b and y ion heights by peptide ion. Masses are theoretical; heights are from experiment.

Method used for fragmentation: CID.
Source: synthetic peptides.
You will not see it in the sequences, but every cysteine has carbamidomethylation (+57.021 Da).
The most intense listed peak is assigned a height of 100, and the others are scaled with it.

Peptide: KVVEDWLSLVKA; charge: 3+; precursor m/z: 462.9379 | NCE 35
215.655 / 2 "y4++";
218.150 / 5 "y2";
228.171 / 4 "b2";
259.171 / 21 "y5++";
315.713 / 13 "y6++";
317.218 / 26 "y3";
327.239 / 4 "b3";
379.198 / 13 "b6++";
408.753 / 3 "y7++";
430.302 / 18 "y4";
435.740 / 89 "b7++";
456.282 / 4 "b4";
479.256 / 15 "b8++";
517.334 / 100 "y5";
535.798 / 16 "b9++";
571.309 / 9 "b5";
580.322 / 1 "y10++";
585.332 / 25 "b10++";
630.419 / 8 "y6";
649.379 / 63 "b11++";
757.388 / 30 "b6";
870.472 / 12 "b7";
957.504 / 2 "b8";
1070.588 / 1 "b9";
1169.656 / 7 "b10"

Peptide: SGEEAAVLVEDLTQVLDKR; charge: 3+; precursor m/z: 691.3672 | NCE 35
274.103 / 7 "b3";
303.214 / 13 "y2";
403.146 / 8 "b4";
474.183 / 9 "b5";
544.309 / 2 "y9++";
545.220 / 9 "b6";
608.830 / 4 "y10++";
644.289 / 13 "b7";
658.364 / 35 "y11++";
714.906 / 32 "y12++";
757.373 / 6 "b8";
758.452 / 3 "y6";
764.441 / 65 "y13++";
799.959 / 100 "y14++";
835.478 / 92 "y15++";
856.441 / 3 "b9";
899.999 / 99 "y16++";
964.520 / 24 "y17++";
993.031 / 8 "y18++"

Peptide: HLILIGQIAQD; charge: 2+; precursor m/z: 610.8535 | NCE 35
251.150 / 4 "b2";
262.103 / 22 "y2";
333.140 / 25 "y3";
364.234 / 11 "b3";
388.245 / 4 "b7++";
444.787 / 51 "b8++";
446.225 / 28 "y4";
477.318 / 25 "b4";
480.305 / 100 "b9++";
544.335 / 86 "b10++";
574.283 / 11 "y5";
590.402 / 92 "b5";
631.305 / 67 "y6";
647.424 / 6 "b6";
744.389 / 19 "y7";
775.482 / 58 "b7";
857.473 / 19 "y8";
888.567 / 77 "b8";
959.604 / 70 "b9";
970.557 / 1 "y9";
1087.662 / 1 "b10"

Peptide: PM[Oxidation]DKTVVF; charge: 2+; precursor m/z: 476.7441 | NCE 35
166.086 / 51 "y1";
245.095 / 11 "b2";
265.155 / 37 "y2";
344.670 / 9 "b6++";
360.122 / 9 "b3";
394.205 / 100 "b7++";
488.217 / 20 "b4";
589.265 / 9 "b5";
593.366 / 3 "y5";
688.333 / 57 "b6";
708.393 / 23 "y6";
787.402 / 77 "b7";
855.428 / 9 "y7"

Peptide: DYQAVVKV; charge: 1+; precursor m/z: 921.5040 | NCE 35
345.250 / 6 "y3";
407.156 / 15 "b3";
444.318 / 4 "y4";
478.193 / 63 "b4";
515.355 / 9 "y5";
577.262 / 100 "b5";
643.414 / 23 "y6";
676.330 / 52 "b6";
804.425 / 28 "b7";
806.477 / 38 "y7"

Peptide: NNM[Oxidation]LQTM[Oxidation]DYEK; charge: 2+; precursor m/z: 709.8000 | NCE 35
229.093 / 7 "b2";
276.155 / 6 "y2";
376.129 / 34 "b3";
439.219 / 15 "y3";
489.213 / 24 "b4";
554.246 / 28 "y4";
595.757 / 23 "y9++";
617.271 / 25 "b5";
652.779 / 19 "y10++";
701.281 / 100 "y5";
718.319 / 2 "b6";
802.329 / 93 "y6";
865.354 / 7 "b7";
930.387 / 58 "y7";
980.381 / 10 "b8";
1043.471 / 65 "y8";
1143.445 / 7 "b9";
1190.507 / 24 "y9";
1272.487 / 13 "b10"

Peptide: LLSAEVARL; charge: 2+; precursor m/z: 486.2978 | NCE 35
227.175 / 31 "b2";
288.203 / 8 "y2";
314.207 / 7 "b3";
359.240 / 13 "y3";
373.214 / 12 "y7++";
385.245 / 5 "b4";
420.751 / 51 "b8++";
429.756 / 7 "y8++";
458.309 / 21 "y4";
514.287 / 5 "b5";
587.351 / 16 "y5";
613.356 / 6 "b6";
658.388 / 10 "y6";
684.393 / 4 "b7";
745.420 / 100 "y7";
840.494 / 7 "b8";
858.504 / 2 "y8"

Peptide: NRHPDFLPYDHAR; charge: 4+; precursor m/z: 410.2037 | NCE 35
136.079 / 7 "b2++";
166.752 / 2 "y4+++";
175.119 / 5 "y1";
192.111 / 34 "y3++";
204.609 / 7 "b3++";
246.156 / 26 "y2";
249.625 / 9 "y4++";
253.135 / 21 "b4++";
256.458 / 1 "b6+++";
271.151 / 25 "b2";
310.649 / 47 "b5++";
326.503 / 2 "b8+++";
331.156 / 4 "y5++";
378.517 / 2 "y9+++";
379.683 / 100 "y6++";
380.858 / 52 "b9+++";
383.215 / 44 "y3";
384.183 / 36 "b6++";
436.225 / 25 "y7++";
440.725 / 71 "b7++";
456.555 / 3 "y11+++";
464.886 / 7 "b11+++";
488.565 / 2 "b12+++";
489.251 / 19 "b8++";
498.242 / 49 "y4";
508.588 / 1 "y12+++";
509.759 / 24 "y8++";
567.272 / 29 "y9++";
570.783 / 16 "b9++";
615.799 / 11 "y10++";
620.290 / 3 "b5";
628.296 / 23 "b10++";
661.305 / 21 "y5";
758.358 / 49 "y6";
767.358 / 2 "b6";
871.442 / 2 "y7";
880.442 / 7 "b7"

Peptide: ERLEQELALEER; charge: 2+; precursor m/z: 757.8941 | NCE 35
286.151 / 8 "b2";
304.162 / 48 "y2";
399.235 / 5 "b3";
433.204 / 8 "y3";
528.278 / 22 "b4";
546.288 / 10 "y4";
617.325 / 18 "y5";
656.336 / 5 "b5";
693.373 / 100 "y11++";
730.409 / 32 "y6";
785.379 / 15 "b6";
859.452 / 12 "y7";
898.463 / 10 "b7";
969.500 / 20 "b8";
987.511 / 35 "y8";
1082.584 / 22 "b9";
1116.553 / 10 "y9";
1211.627 / 67 "b10";
1229.637 / 22 "y10";
1340.669 / 25 "b11"

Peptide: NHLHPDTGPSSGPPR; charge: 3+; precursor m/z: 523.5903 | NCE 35
175.119 / 4 "y1";
185.116 / 5 "y3++";
213.627 / 9 "y4++";
251.630 / 7 "b4++";
252.109 / 22 "b2";
272.172 / 2 "y2";
300.659 / 4 "y6++";
349.185 / 73 "y7++";
357.670 / 40 "b6++";
365.193 / 13 "b3";
369.224 / 35 "y3";
377.696 / 13 "y8++";
408.193 / 16 "b7++";
426.246 / 53 "y4";
428.220 / 24 "y9++";
436.704 / 35 "b8++";
485.230 / 33 "b9++";
485.733 / 25 "y10++";
502.252 / 100 "b4";
513.278 / 49 "y5";
528.747 / 4 "b10++";
534.259 / 69 "y11++";
572.263 / 13 "b11++";
600.310 / 38 "y6";
602.789 / 11 "y12++";
649.300 / 2 "b13++";
659.331 / 44 "y13++";
697.363 / 47 "y7";
714.332 / 9 "b6";
727.860 / 4 "y14++";
754.384 / 29 "y8";
815.379 / 5 "b7";
855.432 / 36 "y9";
872.401 / 25 "b8";
970.459 / 4 "y10";
1067.512 / 9 "y11"

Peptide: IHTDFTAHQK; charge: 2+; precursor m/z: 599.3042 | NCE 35
251.150 / 40 "b2";
275.171 / 5 "y2";
352.198 / 8 "b3";
412.230 / 6 "y3";
462.222 / 3 "b8++";
467.225 / 8 "b4";
474.233 / 2 "y8++";
483.267 / 6 "y4";
526.251 / 12 "b9++";
542.762 / 35 "y9++";
584.315 / 11 "y5";
614.293 / 3 "b5";
715.341 / 1 "b6";
731.383 / 11 "y6";
786.378 / 5 "b7";
846.410 / 16 "y7";
923.437 / 15 "b8";
947.458 / 100 "y8";
1051.496 / 4 "b9"